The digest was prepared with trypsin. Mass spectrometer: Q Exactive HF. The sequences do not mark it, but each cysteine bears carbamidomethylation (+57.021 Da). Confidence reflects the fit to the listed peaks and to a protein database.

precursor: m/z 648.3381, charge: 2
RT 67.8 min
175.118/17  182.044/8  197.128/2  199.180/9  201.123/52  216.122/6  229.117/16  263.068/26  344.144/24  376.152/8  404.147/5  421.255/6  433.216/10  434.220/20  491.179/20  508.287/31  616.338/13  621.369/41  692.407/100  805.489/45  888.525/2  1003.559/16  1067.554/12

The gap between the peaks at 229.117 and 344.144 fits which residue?
Gap 115.027: aspartate (D), residue mass 115.027.

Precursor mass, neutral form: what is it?
The value is 1294.662 Da, the product of (m/z − 1.00728) and 2.

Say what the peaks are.
175.118 = y1 +R, 421.255 = y3 +FV, 508.287 = y4 +S, 621.369 = y5 +L, 692.407 = y6 +A, 805.489 = y7 +I, 1067.554 = y9 +DM(ox), 229.117 = b2 +DI, 344.144 = b3 +D, 491.179 = b4 +M(ox), 888.525 = y8-CH4SO, 1003.559 = y9-CH4SO, 201.123 = a2, 616.338 = parent-CH4SO^2, 263.068 = int(DM(ox)), 376.152 = int(IDM(ox))

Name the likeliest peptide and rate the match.
DIDM(ox)IALSFVR
Estimated probability: 0.99

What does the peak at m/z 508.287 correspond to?
m/z 508.287 is assigned as y4, that is, the last 4 residues (SFVR), charge 1+.

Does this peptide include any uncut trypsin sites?
Missed cleavages: none.

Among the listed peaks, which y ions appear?
y1, y3, y4, y5, y6, y7 and y9.